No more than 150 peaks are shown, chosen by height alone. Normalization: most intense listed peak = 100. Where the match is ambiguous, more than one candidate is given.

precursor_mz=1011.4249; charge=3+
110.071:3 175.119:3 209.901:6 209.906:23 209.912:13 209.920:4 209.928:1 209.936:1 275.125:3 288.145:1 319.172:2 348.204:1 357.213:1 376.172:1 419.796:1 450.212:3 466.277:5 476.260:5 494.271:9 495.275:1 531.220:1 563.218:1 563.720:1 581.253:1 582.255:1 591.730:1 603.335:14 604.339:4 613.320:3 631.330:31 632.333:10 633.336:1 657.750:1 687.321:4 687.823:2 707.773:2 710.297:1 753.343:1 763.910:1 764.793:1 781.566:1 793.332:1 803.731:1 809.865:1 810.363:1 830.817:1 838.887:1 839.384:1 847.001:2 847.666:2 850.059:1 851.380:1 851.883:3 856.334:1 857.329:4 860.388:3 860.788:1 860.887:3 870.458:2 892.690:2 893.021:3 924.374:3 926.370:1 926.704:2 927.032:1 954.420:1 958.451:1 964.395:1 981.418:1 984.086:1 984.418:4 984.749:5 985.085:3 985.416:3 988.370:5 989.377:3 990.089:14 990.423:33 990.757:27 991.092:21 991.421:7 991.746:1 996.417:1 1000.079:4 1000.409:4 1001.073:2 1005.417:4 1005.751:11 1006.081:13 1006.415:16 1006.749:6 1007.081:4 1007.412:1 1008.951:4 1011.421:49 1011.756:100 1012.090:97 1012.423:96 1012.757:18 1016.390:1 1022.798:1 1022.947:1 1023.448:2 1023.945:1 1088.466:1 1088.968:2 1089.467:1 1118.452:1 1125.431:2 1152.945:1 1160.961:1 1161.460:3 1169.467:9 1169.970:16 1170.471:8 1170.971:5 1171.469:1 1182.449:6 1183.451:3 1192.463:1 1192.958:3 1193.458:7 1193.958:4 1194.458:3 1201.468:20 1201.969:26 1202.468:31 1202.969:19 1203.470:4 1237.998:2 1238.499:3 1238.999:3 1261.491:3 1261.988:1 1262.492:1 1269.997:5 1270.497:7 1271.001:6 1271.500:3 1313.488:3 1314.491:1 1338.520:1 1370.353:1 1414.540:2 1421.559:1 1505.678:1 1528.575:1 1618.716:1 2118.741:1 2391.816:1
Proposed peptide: AALTHHPAAMSNGNMNTMGHMM[+15.9949]EMMGSR
Estimated probability: 0.99
Close rivals: none
Chemical formula: C119H194N40O39S7 | Theoretical neutral mass: 3031.2472 Da | Mass error: +1.9 ppm | Explained intensity: 85% | Measured neutral mass: 3031.253 Da
Ions assigned: 110.071 imm. H, 175.119 y1, 275.125 internal HH, 319.172 y3, 357.213 b4, 376.172 internal THH, 450.212 y4, 466.277 a5, 476.260 b5-H2O, 494.271 b5, 495.275 b5 13C, 531.220 y9-CH4SO++, 563.218 y9++, 563.720 y9++ 13C, 581.253 y5, 582.255 y5 13C, 591.730 y10++, 603.335 a6, 604.339 a6 13C, 613.320 b6-H2O, 631.330 b6, 632.333 b6 13C, 633.336 b6 13C2, 687.321 b14++, 687.823 b14++ 13C, 707.773 y12++, 710.297 y6, 764.793 y13++, 793.332 y7-CH4SO, 809.865 b16++, 810.363 b16++ 13C, 851.380 b17-H2O++, 851.883 b17-H2O++ 13C, 857.329 y7, 860.388 b17++, 860.887 b17++ 13C, 870.458 b9, 924.374 y8-CH4SO, 926.370 y25+++, 926.704 y25+++ 13C, 927.032 y25+++ 13C2, 954.420 b19++, 988.370 y8, 989.377 y8 13C, 990.089 precursor-CH4SO+++, 990.423 precursor-CH4SO+++ 13C, 990.757 precursor-CH4SO+++ 13C2, 991.092 precursor-CH4SO+++ 13C3, 1005.417 precursor-H2O+++, 1005.751 precursor-NH3+++, 1006.081 precursor-NH3+++ 13C, 1006.415 precursor-NH3+++ 13C2, 1006.749 precursor-NH3+++ 13C3, 1011.421 precursor+++, 1011.756 precursor+++ 13C, 1012.090 precursor+++ 13C2, 1012.423 precursor+++ 13C3, 1016.390 y18++, 1022.947 b20++, 1023.448 b20++ 13C, 1023.945 b20++ 13C2, 1088.466 b21++, 1088.968 b21++ 13C, 1089.467 b21++ 13C2, 1118.452 y10-CH4SO, 1125.431 y9, 1152.945 y21++, 1169.467 y22-CH4SO++, 1169.970 y22-CH4SO++ 13C, 1170.471 y22-CH4SO++ 13C2, 1170.971 y22-CH4SO++ 13C3, 1182.449 y10, 1183.451 y10 13C, 1192.463 y22-H2O++, 1192.958 y22-NH3++, 1193.458 y22-NH3++ 13C, 1193.958 y22-NH3++ 13C2, 1194.458 y22-NH3++ 13C3, 1201.468 y22++, 1201.969 y22++ 13C, 1202.468 y22++ 13C2, 1202.969 y22++ 13C3, 1237.998 y23-CH4SO++, 1238.499 y23-CH4SO++ 13C, 1238.999 y23-CH4SO++ 13C2, 1261.491 y23-NH3++, 1261.988 y23-NH3++ 13C, 1262.492 y23-NH3++ 13C2, 1269.997 y23++, 1270.497 y23++ 13C, 1271.001 y23++ 13C2, 1271.500 y23++ 13C3, 1313.488 y11, 1314.491 y11 13C, 1338.520 y24++, 1414.540 y12, 1528.575 y13, 1618.716 b16

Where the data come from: The sample was prepared from Homo sapiens. The digesting enzyme was trypsin. Peptides were fragmented with HCD.